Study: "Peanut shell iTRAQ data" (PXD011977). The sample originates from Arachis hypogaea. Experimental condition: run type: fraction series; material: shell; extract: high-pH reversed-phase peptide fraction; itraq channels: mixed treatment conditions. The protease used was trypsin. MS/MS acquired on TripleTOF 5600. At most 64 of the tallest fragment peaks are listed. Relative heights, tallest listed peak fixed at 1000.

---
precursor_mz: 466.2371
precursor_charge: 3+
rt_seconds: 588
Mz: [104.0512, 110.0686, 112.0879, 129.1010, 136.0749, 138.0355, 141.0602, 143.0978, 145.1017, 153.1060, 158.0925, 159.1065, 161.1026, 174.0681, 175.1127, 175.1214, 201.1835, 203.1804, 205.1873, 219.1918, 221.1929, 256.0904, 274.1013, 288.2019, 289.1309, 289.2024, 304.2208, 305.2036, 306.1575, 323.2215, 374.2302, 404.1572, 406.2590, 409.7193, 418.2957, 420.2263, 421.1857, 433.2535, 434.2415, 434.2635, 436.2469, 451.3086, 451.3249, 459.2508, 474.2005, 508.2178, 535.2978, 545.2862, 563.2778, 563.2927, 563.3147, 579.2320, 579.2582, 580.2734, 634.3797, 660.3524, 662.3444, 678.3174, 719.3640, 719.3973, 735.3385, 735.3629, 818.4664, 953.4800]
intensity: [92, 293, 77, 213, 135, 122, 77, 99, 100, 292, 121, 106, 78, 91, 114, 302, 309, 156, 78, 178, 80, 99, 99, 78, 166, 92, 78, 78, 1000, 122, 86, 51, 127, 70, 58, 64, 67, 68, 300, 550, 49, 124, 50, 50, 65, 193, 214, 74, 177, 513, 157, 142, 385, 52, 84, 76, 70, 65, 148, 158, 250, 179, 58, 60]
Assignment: [iTRAQ8plex]-EEVGVASDMR
Conf.: 99%
Calculated monoisotopic mass: 1395.6971 Da
Error: -5.4 ppm
Matched intensity: 49%
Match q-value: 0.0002
Observed mass: 1395.689 Da
Fragment assignments: 306.16 -> y2; 434.26 -> b1; 563.29 -> b2; 579.26 -> y5; 175.12 -> y1; 735.34 -> y7; 535.30 -> a2; 508.22 -> y4; 289.13 -> y2-NH3; 719.40 -> b4; 406.26 -> a1; 158.09 -> y1-NH3; 256.09 -> ASD-H2O internal; 274.10 -> ASD internal; 104.05 -> M immonium; 634.38 -> a3; 112.09 -> R-NH3 immonium; 545.29 -> b2-H2O; 421.19 -> y3; 678.32 -> y6; 818.47 -> b5; 404.16 -> y3-NH3